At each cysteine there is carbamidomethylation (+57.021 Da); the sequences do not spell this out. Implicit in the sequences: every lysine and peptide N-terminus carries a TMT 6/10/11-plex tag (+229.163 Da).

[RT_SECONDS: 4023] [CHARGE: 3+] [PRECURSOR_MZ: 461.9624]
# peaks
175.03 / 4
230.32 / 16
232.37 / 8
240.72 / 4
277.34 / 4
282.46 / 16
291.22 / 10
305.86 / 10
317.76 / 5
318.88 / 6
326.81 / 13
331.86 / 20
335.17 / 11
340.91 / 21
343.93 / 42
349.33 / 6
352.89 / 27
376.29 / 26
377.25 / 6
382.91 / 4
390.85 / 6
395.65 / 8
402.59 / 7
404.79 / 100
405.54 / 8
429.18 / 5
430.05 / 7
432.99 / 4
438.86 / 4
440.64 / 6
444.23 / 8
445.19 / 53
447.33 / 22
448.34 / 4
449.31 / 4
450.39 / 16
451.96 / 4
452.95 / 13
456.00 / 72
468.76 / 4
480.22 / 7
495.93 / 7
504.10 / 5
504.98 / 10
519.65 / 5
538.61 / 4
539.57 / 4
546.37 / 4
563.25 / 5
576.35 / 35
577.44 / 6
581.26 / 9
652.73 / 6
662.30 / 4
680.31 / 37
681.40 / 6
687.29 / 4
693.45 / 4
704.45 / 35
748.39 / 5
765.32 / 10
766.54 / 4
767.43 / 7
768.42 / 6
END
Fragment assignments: y1 (376.29), y3 (576.35), y4 (704.45), y4++ (352.89), y6++ (452.95), b2 (480.22), b3 (581.26), b3++ (291.22), b4 (680.31), b4++ (340.91), b5++ (404.79), b7++ (504.98), b4-H2O++ (331.86), y6-NH3++ or y6-H2O++ (444.23), p-H2O+++ (456.00), y1 isotope (377.25), y3 isotope (577.44), b4 isotope (681.40)
Candidates:
* LHTVQLSK: very high, 98%
Calculated monoisotopic mass: 1382.8651 Da; Precursor error: +0.2 ppm; Intensity explained: 53%; Source protein: Cathepsin D (PAPYR_3404, A0ABQ8US88); Position in protein: 1316-1323; Protein's organism: Paratrimastix pyriformis; Precursor neutral mass: 1382.865 Da; Termini: one end was not made by the enzyme; Stretches of unproven order: L1-H2, L6-S7

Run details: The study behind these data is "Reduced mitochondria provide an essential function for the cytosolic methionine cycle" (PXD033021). The biological source of the sample is Paratrimastix pyriformis. The sample: material: cells; tmt channels: differential centrifugation subcellular fractions (LOPIT). Peptides were generated by digestion with trypsin. The instrument was Orbitrap Fusion, and the fragmentation method was CID. Low-resolution MS/MS; allow 0.5 m/z on fragment masses.